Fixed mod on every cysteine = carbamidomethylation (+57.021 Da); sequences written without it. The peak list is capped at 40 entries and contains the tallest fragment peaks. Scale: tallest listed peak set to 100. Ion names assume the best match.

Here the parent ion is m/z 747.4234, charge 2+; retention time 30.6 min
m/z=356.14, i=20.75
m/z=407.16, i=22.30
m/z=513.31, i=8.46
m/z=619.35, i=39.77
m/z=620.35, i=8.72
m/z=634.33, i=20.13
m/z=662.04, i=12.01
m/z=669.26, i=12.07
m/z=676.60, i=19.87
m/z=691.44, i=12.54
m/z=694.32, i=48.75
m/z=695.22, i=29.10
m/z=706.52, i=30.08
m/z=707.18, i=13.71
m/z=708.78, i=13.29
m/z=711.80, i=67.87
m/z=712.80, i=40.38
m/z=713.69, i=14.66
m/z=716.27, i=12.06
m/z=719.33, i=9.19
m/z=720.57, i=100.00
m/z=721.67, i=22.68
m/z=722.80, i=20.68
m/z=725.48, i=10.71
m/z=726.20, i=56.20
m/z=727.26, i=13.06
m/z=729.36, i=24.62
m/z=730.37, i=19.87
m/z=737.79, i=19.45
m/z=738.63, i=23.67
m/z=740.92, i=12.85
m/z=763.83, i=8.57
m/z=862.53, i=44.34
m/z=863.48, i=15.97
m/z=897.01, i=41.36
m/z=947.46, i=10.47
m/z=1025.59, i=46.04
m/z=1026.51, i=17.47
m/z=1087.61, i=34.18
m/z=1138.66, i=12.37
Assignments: 356.14 -> b3 | 407.16 -> y3 | 513.31 -> y8++ | 634.33 -> y10++ | 676.60 -> y5 | 729.36 -> b6-H2O | 738.63 -> precursor-H2O++ | 862.53 -> y7 | 863.48 -> y7 isotope | 1025.59 -> y8 | 1026.51 -> y8 isotope | 1087.61 -> b9 | 1138.66 -> y9
Leading candidate: LLEIYN(+0.98)ALRPYK (confidence 90%)
Modified residues: deamidation on N6
Theoretical neutral mass: 1492.8290 Da
Explained intensity: 31%
Cleavages seen: 6 of 11
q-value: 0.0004
Protein match: Diol dehydratase small subunit (pduE, A0AAC9QT38)
Protein positions: 115-126
Protein's organism: Eubacterium limosum
Observed mass: 1492.832 Da

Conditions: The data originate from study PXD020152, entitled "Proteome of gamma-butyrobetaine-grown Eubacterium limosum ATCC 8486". The sample under study is from Eubacterium limosum. Enzymatic digestion was performed using trypsin. Data were collected on Orbitrap Fusion. Low-resolution MS/MS; allow 0.5 m/z on fragment masses.